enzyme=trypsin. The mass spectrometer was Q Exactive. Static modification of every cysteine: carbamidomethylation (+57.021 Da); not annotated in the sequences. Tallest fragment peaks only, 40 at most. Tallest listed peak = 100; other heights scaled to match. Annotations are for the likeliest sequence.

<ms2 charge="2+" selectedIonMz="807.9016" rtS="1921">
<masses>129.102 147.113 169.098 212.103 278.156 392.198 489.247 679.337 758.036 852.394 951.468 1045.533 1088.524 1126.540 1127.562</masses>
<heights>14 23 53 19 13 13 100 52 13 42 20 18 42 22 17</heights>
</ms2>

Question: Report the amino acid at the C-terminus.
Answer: The residue is lysine (K).

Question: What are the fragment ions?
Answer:
mz,ion
147.11,y1
278.16,y2
392.20,y3
489.25,y4
852.39,y7
951.47,y8
1088.52,y9
679.34,y12 2+
1126.54,b11
129.10,y1-H2O
169.10,b2-H2O
212.10,int PN

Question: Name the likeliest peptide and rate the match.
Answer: VSAPATHVYAEPNMK [almost certain]

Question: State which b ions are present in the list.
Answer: b11.

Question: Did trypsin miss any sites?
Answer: No missed sites.

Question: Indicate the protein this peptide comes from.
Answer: NLP/P60 protein (Pden_2708, A1B5J8), residues 101 to 115.

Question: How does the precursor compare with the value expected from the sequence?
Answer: Compared with the calculated m/z (807.9009), the error amounts to +0.9 ppm.